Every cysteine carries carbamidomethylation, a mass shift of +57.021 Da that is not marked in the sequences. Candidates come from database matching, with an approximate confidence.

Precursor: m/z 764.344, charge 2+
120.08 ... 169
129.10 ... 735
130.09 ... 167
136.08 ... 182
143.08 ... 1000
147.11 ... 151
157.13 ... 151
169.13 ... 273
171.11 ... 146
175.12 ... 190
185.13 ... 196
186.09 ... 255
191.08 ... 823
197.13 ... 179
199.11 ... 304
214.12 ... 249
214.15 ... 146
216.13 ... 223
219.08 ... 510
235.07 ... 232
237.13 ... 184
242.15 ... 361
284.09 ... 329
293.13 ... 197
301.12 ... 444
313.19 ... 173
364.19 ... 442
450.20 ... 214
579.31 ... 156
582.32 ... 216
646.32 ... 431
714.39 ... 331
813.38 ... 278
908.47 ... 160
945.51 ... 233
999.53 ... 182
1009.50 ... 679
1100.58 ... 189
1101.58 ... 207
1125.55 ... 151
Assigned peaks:
364.19	y3
579.31	y5
813.38	y7
1009.50	y9
219.08	b2
945.51	y9-CH4SO
191.08	a2
301.12	int GQD
313.19	int SKP
450.20	int SM(ox)SK
646.32	int PVSM(ox)SK
120.08	imm(F)
Candidate sequences:
  SMGQDPVSM(ox)SKPTF [probable]
Molecular formula: C64H102N16O23S2 | Calculated monoisotopic mass: 1526.6745 Da | Explained intensity: 38% | Cleavages seen: 5 of 13 | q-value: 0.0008 | Order taken from the database: S1-M2, G3-D5, P6-V7, S8-M9, S10-K11, P12-F14

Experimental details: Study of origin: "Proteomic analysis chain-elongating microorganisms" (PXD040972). A chain-elongating enrichment culture dominated by Clostridium kluyveri was grown in batch bioreactors with ethanol as the only substrate (or with added acetate or butyrate) to test whether the catabolic stoichiometry shifts, for example to direct ethanol-to-hexanoate conversion. Whole-cell shotgun proteomics compared biomass from the inoculum with samples taken at the start of later metabolic phases of the ethanol-only batch, each injected in technical replicate. Sample conditions: organism: Clostridium kluyveri-dominated enrichment culture; material: cell pellet; medium: mineral medium. The peptides result from digestion with trypsin. The mass spectrometer used was Q Exactive, with HCD as the fragmentation method.